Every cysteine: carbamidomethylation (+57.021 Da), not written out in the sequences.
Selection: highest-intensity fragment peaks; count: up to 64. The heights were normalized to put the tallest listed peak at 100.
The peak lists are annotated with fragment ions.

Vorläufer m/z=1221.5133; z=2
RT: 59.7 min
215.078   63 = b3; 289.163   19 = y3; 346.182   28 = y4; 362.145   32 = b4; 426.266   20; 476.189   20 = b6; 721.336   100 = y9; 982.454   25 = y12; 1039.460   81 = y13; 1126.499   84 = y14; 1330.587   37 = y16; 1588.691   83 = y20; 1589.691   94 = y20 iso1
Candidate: [Carbamyl]-GGGFGGGSSFGGGSGFSGGGFGGGGFGGGR
Estimated confidence: toss-up
Observed mass: 2441.012 Da

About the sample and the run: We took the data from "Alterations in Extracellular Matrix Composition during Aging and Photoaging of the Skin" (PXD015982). The sample derives from Homo sapiens. Recorded for this sample: material: skin, hip. Protease: trypsin. Source instrument: LTQ Orbitrap Velos.